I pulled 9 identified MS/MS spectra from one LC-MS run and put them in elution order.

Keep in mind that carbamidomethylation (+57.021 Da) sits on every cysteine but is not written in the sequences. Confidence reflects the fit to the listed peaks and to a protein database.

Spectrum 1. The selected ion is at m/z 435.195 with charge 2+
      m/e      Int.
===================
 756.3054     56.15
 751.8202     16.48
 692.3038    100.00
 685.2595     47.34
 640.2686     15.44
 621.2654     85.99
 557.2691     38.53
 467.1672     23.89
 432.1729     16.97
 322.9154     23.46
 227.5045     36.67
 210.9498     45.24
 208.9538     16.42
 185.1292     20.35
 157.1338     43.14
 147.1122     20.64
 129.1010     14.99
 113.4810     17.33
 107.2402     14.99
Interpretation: IASM(+15.99)M(+15.99)ER
Confidence: 90%
PTMs: oxidation on M4 and oxidation on M5
Chemical formula: C33H60N10O13S2
Share of listed intensity explained: 54%
Bond coverage: 2 of 6
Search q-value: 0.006
Protein match: Altered inheritance rate of mitochondria protein 25 (AIM25, P47140)
Protein's organism: Saccharomyces cerevisiae
Stretches of unproven order: S3-R7
Labelled peaks:
y6-CH4SO: 692.3038
y5-CH4SO: 621.2654
y6: 756.3054
y5: 685.2595
a2: 157.1338
b2: 185.1292

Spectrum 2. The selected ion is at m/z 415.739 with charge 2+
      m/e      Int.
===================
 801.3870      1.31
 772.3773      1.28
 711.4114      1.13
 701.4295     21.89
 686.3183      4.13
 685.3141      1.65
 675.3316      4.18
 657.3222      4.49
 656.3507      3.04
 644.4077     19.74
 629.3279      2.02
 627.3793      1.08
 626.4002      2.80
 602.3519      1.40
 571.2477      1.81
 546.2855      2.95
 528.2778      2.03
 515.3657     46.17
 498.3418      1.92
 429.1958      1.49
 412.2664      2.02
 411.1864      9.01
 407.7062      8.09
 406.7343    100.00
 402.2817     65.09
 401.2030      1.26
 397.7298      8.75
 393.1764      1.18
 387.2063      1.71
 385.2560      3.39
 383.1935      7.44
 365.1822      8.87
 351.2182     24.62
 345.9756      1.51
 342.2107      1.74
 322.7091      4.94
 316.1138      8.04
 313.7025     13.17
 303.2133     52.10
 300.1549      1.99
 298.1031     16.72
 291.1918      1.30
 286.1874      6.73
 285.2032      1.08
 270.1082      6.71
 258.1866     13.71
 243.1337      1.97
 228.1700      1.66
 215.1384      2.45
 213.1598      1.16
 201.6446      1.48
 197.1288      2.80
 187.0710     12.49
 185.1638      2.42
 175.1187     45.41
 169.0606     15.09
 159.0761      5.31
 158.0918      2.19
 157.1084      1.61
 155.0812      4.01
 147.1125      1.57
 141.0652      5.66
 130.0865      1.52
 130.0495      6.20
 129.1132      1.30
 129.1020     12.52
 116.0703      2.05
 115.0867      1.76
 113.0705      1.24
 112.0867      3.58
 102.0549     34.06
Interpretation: EGELVKR
Confidence: 99%
PTMs: none
Chemical formula: C35H63N11O12
Share of listed intensity explained: 82%
Bond coverage: 6 of 6
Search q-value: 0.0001
Protein match: ATP synthase subunit alpha, mitochondrial (ATP1, P07251)
Protein's organism: Saccharomyces cerevisiae
Stretches of unproven order: none
Labelled peaks:
p-H2O(2+): 406.7343
y3: 402.2817
y2: 303.2133
y4: 515.3657
y1: 175.1187
a1: 102.0549
y6(2+): 351.2182
y6: 701.4295
y5: 644.4077
b3-H2O: 298.1031
b2-H2O: 169.0606
y4(2+): 258.1866
y5-H2O(2+): 313.7025
b2: 187.0710
b4-H2O: 411.1864
b3: 316.1138
y2-NH3: 286.1874
a2: 159.0761
y5(2+): 322.7091
imm. R-NH3: 112.0867
y3-NH3: 385.2560
y5-H2O: 626.4002
internal EL-CO: 215.1384
internal LV-CO: 185.1638
y1-NH3: 158.0918
internal GEL: 300.1549
internal EL: 243.1337
y4-NH3: 498.3418
y6-H2O(2+): 342.2107
internal VK: 228.1700
y1-H2O: 157.1084
b4: 429.1958
imm. R: 129.1132
a4: 401.2030
internal LV: 213.1598
y5-NH3: 627.3793
y2-H2O: 285.2032

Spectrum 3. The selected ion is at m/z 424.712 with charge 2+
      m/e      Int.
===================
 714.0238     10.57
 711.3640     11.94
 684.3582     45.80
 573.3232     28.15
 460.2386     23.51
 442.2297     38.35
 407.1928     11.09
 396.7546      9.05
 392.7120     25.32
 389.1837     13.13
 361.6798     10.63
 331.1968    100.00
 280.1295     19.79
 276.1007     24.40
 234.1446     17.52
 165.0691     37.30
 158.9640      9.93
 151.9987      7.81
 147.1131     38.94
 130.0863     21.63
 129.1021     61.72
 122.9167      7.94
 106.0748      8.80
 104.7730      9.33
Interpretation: M(+15.99)QLEPSK
Confidence: 99%
PTMs: oxidation on M1
Chemical formula: C35H61N9O13S
Share of listed intensity explained: 74%
Bond coverage: 5 of 6
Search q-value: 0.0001
Protein match: Mitochondrial glycine transporter (HEM25, Q07534)
Protein's organism: Saccharomyces cerevisiae
Stretches of unproven order: M1-Q2
Labelled peaks:
y3: 331.1968
y1-H2O: 129.1021
y6-NH3: 684.3582
y1: 147.1131
y4-H2O: 442.2297
y5: 573.3232
p-CH4SO(2+): 392.7120
b2: 276.1007
y4: 460.2386
y1-NH3: 130.0863
y2: 234.1446
b3: 389.1837

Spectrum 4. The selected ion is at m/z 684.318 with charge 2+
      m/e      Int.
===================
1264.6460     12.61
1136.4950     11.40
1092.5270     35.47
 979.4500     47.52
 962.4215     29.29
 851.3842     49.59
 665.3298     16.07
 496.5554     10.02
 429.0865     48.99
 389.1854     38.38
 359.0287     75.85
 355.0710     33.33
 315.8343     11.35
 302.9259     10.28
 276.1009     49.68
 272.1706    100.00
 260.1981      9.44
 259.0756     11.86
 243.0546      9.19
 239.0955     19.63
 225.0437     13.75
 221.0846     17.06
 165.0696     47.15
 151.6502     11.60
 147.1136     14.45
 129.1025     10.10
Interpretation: M(+15.99)QLQGEMSASAAK
Confidence: 90%
PTMs: oxidation on M1
Chemical formula: C54H94N16O21S2
Share of listed intensity explained: 41%
Bond coverage: 5 of 12
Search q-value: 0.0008
Protein match: Mitochondrial oxaloacetate transport protein (OAC1, P32332)
Protein's organism: Saccharomyces cerevisiae
Stretches of unproven order: M1-Q2, G5-E6, M7-A12
Labelled peaks:
b2: 276.1009
y9: 851.3842
y10: 979.4500
b3: 389.1854
y11: 1092.5270
y10-NH3: 962.4215
y7: 665.3298
y1: 147.1136
b2-NH3: 259.0756
y1-H2O: 129.1025

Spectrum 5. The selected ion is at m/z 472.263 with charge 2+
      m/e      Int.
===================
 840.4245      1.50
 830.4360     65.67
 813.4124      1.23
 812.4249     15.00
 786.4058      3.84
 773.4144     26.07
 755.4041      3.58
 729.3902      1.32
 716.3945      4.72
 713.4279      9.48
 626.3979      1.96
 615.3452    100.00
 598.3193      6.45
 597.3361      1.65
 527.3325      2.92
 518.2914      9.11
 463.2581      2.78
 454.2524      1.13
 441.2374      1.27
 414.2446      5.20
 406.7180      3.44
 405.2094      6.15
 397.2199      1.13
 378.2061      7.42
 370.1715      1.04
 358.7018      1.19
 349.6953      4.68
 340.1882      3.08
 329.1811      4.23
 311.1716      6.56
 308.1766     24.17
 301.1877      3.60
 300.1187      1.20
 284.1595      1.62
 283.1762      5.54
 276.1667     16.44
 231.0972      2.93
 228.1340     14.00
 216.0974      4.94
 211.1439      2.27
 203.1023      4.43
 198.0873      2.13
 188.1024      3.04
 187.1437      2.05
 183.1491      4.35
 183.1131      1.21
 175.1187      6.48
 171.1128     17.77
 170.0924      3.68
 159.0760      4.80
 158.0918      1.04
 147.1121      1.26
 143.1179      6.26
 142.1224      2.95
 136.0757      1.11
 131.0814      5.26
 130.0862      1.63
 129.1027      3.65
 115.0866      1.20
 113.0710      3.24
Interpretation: LGGTPLETR
Confidence: 99%
PTMs: none
Chemical formula: C40H70N12O14
Share of listed intensity explained: 86%
Bond coverage: 8 of 8
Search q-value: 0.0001
Protein match: Mitochondrial genome maintenance protein MGM101 (MGM101, P32787)
Protein's organism: Saccharomyces cerevisiae
Stretches of unproven order: none
Labelled peaks:
y5: 615.3452
y8: 830.4360
y7: 773.4144
y5(2+): 308.1766
b2: 171.1128
y2: 276.1667
y8-H2O: 812.4249
b3: 228.1340
y4: 518.2914
y7-H2O(2+): 378.2061
b4-H2O: 311.1716
y1: 175.1187
y5-NH3: 598.3193
a2: 143.1179
y3: 405.2094
internal GT-CO: 131.0814
internal GGT: 216.0974
internal GT: 159.0760
y6: 716.3945
y6-H2O(2+): 349.6953
internal ET-CO: 203.1023
internal PL-CO: 183.1491
b4: 329.1811
a4: 301.1877
y7-H2O: 755.4041
y8-H2O(2+): 406.7180
internal PLE: 340.1882
internal ET: 231.0972
p-H2O(2+): 463.2581
internal PL: 211.1439
internal GGT-H2O: 198.0873
y5-H2O: 597.3361
internal TPLE: 441.2374
y8-NH3: 813.4124
y6(2+): 358.7018
y1-NH3: 158.0918

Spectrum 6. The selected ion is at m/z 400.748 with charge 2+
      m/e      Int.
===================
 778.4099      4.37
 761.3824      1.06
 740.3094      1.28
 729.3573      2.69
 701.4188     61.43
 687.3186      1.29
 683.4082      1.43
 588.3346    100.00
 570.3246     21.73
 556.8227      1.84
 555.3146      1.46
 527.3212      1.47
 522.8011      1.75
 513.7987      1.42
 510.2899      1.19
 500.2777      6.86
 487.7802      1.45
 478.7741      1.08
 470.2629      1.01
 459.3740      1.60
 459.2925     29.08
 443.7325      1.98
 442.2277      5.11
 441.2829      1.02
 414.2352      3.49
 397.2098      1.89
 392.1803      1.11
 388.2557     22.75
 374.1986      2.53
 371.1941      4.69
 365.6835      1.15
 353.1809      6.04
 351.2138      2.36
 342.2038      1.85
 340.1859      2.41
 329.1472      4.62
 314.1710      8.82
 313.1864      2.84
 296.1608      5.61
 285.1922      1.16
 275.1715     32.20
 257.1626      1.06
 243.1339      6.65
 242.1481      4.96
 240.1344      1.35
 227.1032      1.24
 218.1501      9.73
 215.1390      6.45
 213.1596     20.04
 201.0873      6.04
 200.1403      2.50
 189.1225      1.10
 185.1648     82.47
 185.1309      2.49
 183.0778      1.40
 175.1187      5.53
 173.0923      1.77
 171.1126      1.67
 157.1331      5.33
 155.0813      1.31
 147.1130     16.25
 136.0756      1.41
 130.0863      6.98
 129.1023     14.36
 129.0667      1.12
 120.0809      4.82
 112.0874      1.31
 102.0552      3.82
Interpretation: VLEALGAK
Confidence: 99%
PTMs: none
Chemical formula: C36H65N9O11
Share of listed intensity explained: 84%
Bond coverage: 7 of 7
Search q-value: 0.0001
Protein match: Small ribosomal subunit protein uS4m (NAM9, P27929)
Protein's organism: Saccharomyces cerevisiae
Stretches of unproven order: none
Labelled peaks:
y6: 588.3346
a2: 185.1648
y7: 701.4188
y3: 275.1715
y5: 459.2925
y4: 388.2557
y6-H2O: 570.3246
b2: 213.1596
y1: 147.1130
y1-H2O: 129.1023
y2: 218.1501
internal LEA: 314.1710
y1-NH3: 130.0863
internal LE: 243.1339
internal LE-CO: 215.1390
internal EA: 201.0873
internal LEA-H2O: 296.1608
internal ALG: 242.1481
internal EALG: 371.1941
imm. E: 102.0552
internal ALGA: 313.1864
y2-H2O: 200.1403
y7(2+): 351.2138
b3: 342.2038
internal EA-CO: 173.0923
internal LG: 171.1126
y7-H2O: 683.4082
internal EA-H2O: 183.0778
internal GA: 129.0667
y3-H2O: 257.1626

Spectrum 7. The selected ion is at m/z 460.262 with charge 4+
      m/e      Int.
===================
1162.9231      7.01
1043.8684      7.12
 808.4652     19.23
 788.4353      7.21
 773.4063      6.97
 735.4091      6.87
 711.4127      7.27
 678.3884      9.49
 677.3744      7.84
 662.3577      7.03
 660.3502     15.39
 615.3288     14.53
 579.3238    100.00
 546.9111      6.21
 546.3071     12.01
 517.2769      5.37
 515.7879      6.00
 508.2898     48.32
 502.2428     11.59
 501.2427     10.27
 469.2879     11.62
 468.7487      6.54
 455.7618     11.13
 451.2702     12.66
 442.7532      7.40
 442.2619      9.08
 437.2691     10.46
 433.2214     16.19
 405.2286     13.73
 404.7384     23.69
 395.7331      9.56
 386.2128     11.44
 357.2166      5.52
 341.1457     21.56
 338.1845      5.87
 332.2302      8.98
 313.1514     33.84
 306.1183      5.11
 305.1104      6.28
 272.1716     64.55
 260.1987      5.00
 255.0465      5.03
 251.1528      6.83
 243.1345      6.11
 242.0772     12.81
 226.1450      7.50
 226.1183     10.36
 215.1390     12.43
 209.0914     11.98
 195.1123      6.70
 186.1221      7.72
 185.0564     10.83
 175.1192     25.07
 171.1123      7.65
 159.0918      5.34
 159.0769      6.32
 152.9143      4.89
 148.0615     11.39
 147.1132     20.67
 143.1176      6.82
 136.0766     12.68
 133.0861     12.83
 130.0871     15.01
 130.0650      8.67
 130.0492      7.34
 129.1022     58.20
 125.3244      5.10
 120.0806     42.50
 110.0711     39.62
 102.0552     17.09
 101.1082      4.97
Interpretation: (-17.03)-QAIHLNKLEPELHGKK
Confidence: 99%
PTMs: cyclisation to pyroglutamate on the N-terminus
Chemical formula: C83H136N24O23
Share of listed intensity explained: 36%
Bond coverage: 10 of 15
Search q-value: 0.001
Protein match: Sideroflexin FSF1 (FSF1, Q12029)
Protein's organism: Saccharomyces cerevisiae
Stretches of unproven order: Q1-H4, E11-L12, G14-K15
Labelled peaks:
y1-H2O: 129.1022
imm. H: 110.0711
y7(2+): 404.7384
y1: 147.1132
y7: 808.4652
imm. E: 102.0552
b4: 433.2214
b6: 660.3502
y1-NH3: 130.0871
a4: 405.2286
b8(2+): 451.2702
b5: 546.3071
y4: 469.2879
b7-NH3(2+): 386.2128
p-H2O(4+): 455.7618
y7-H2O(2+): 395.7331
b8-H2O(2+): 442.2619
y3: 332.2302
b8-NH3(2+): 442.7532
y6: 711.4127
b7: 788.4353
b14-H2O(2+): 773.4063
b9(2+): 515.7879
imm. K: 101.1082

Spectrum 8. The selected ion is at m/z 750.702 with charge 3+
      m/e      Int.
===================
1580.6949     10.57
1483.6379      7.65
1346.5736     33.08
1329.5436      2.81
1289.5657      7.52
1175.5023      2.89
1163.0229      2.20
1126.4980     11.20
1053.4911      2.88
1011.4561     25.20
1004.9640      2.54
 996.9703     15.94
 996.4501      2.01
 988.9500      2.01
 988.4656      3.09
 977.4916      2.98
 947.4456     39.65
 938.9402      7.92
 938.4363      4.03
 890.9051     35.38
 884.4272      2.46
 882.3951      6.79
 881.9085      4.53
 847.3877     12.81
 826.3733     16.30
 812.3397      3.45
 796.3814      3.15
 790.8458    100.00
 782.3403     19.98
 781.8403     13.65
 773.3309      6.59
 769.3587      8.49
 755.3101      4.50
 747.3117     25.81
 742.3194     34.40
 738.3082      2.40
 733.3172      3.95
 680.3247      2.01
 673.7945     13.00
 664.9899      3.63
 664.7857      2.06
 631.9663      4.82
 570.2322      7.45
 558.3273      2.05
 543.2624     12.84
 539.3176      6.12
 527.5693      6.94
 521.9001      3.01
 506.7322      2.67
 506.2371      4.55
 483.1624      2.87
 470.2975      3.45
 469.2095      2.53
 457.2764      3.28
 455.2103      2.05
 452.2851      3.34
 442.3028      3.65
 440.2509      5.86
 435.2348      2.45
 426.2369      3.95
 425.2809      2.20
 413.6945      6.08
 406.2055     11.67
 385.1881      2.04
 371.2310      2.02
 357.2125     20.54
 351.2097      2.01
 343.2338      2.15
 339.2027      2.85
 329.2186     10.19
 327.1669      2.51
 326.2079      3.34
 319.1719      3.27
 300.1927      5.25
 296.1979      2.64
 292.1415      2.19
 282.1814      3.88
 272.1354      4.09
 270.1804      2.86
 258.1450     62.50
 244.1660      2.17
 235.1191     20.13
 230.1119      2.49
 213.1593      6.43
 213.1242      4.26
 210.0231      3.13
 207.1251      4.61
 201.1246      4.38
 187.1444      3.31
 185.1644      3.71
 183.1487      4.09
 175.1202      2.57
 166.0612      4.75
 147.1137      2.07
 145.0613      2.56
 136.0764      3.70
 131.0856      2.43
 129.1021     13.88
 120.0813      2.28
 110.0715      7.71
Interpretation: SGLVLSLPHGYDGQGPEHSSGR
Confidence: 99%
PTMs: none
Chemical formula: C96H148N30O33
Share of listed intensity explained: 80%
Bond coverage: 17 of 21
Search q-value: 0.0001
Protein match: 2-oxoglutarate dehydrogenase, mitochondrial (KGD1, P20967)
Protein's organism: Saccharomyces cerevisiae
Stretches of unproven order: S1-G2, G13-Q14, P16-E17, S20-G21
Labelled peaks:
y15(2+): 790.8458
b3: 258.1450
y18(2+): 947.4456
y17(2+): 890.9051
y14(2+): 742.3194
y13: 1346.5736
y10: 1011.4561
b4: 357.2125
internal PH: 235.1191
y15-NH3(2+): 782.3403
y8: 826.3733
y19(2+): 996.9703
y15-H2O(2+): 781.8403
y13(2+): 673.7945
y5: 543.2624
y16(2+): 847.3877
y4: 406.2055
y11: 1126.4980
y15: 1580.6949
a4: 329.2186
y7: 769.3587
y18-NH3(2+): 938.9402
imm. H: 110.0715
y14: 1483.6379
y12: 1289.5657
internal PHGYD: 570.2322
y17-NH3(2+): 882.3951
internal LV: 213.1593
b6-H2O: 539.3176
y8(2+): 413.6945
internal VLS: 300.1927
internal PH-CO: 207.1251
y10(2+): 506.2371
y17-H2O(2+): 881.9085
internal LS: 201.1246
y5(2+): 272.1354
y18-H2O(2+): 938.4363
y14-H2O(2+): 733.3172
internal VLS-H2O: 282.1814
internal LV-CO: 185.1644
imm. Y: 136.0764
a5: 442.3028
y19(3+): 664.9899
b5: 470.2975
b5-H2O: 452.2851
y3: 319.1719
y19-NH3(2+): 988.4656
internal GLV: 270.1804
b4-H2O: 339.2027
y13-NH3: 1329.5436
y1: 175.1202
b2: 145.0613
y9-NH3(2+): 469.2095
internal SLPH: 435.2348
internal PHG: 292.1415
y13-H2O(2+): 664.7857
y7(2+): 385.1881

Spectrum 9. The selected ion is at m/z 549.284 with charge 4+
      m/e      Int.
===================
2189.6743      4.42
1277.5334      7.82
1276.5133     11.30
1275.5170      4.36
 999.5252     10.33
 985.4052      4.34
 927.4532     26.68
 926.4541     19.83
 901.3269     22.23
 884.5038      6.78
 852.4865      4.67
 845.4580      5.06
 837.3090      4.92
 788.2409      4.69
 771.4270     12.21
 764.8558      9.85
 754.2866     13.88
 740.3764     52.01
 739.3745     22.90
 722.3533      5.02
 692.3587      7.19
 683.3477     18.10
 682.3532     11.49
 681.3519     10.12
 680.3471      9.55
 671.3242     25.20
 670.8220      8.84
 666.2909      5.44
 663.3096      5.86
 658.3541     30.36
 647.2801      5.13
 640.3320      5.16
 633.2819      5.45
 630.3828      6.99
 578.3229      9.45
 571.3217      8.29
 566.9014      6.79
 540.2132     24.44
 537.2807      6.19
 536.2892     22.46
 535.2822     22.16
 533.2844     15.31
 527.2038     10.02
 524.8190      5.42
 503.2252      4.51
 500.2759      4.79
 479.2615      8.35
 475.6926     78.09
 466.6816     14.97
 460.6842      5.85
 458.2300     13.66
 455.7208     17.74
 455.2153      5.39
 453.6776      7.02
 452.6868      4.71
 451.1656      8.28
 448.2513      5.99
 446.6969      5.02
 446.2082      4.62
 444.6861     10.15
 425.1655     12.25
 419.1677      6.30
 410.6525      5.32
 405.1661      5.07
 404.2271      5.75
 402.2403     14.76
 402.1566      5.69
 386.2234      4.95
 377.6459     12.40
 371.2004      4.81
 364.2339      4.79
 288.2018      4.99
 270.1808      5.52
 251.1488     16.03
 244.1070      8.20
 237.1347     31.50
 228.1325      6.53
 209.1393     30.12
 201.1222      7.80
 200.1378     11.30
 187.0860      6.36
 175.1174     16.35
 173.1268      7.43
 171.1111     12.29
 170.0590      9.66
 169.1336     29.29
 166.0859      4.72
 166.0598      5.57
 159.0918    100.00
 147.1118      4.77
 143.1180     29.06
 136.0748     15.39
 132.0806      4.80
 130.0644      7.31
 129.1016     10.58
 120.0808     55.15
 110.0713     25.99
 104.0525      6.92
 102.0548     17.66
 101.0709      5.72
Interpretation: IHIDVNEM(+15.99)NIDLLSISSHK
Confidence: 90%
PTMs: oxidation on M8
Chemical formula: C94H156N26O32S
Share of listed intensity explained: 18%
Bond coverage: 12 of 18
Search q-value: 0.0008
Protein match: Cysteine desulfurase, mitochondrial (NFS1, P25374)
Protein's organism: Saccharomyces cerevisiae
Stretches of unproven order: I1-H2, N6-I10, S17-H18
Labelled peaks:
y6: 658.3541
imm. H: 110.0713
b18(3+): 683.3477
imm. E: 102.0548
b2: 251.1488
p-CH4SO(4+): 533.2844
y4: 458.2300
y7: 771.4270
y1-H2O: 129.1016
b5: 578.3229
b4: 479.2615
y5: 571.3217
imm. M: 104.0525
y8: 884.5038
y6-H2O: 640.3320
b11-NH3(2+): 647.2801
y7(2+): 386.2234
y3: 371.2004
b3: 364.2339
y9(2+): 500.2759
y1: 147.1118

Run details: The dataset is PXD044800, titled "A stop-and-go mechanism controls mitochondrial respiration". Source organism: Saccharomyces cerevisiae. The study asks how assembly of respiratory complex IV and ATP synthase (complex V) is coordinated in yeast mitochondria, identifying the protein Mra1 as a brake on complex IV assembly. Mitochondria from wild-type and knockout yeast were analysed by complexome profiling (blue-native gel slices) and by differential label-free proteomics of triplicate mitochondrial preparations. Recorded for this sample: material: mitochondria. The enzyme used for digestion was trypsin. MS/MS acquired on Orbitrap Exploris 480.